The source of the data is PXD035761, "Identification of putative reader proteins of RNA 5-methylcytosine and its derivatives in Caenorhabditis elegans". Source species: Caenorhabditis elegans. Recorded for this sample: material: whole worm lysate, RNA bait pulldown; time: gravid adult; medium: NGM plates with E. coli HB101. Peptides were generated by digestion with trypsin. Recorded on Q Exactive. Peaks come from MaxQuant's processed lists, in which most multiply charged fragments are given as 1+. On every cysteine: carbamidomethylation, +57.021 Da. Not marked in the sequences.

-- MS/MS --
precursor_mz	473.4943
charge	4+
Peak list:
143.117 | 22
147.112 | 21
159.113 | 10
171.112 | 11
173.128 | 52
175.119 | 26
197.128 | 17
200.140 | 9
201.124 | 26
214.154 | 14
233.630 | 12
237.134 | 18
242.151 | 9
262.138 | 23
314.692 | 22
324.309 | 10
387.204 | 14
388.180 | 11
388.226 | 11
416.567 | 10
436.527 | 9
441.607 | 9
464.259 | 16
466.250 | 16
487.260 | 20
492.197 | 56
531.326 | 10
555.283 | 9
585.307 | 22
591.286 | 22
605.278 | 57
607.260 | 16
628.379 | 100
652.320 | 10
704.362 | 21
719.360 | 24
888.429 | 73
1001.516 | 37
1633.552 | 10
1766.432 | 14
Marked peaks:
888.43 → b(9)
605.28 → y(5)
492.20 → y(4)
173.13 → a(2)
1001.52 → b(10)
201.12 → b(2)
262.14 → y(2)
585.31 → b(12)-H2O++
143.12 → int(GL-CO)
147.11 → y(1)
387.20 → b(8)++
171.11 → int(GL)
Best candidate: LSGLGHAHDLVSVIDDDK (confidence 0.90)
Elemental formula: C81H131N23O29; Calculated monoisotopic mass: 1889.9483 Da; Precursor mass error: -0.1 ppm; Matched intensity: 46%; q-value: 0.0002; Precursor neutral mass: 1889.948 Da; Order taken from the database: L1-S2, G3-H8, V11-V13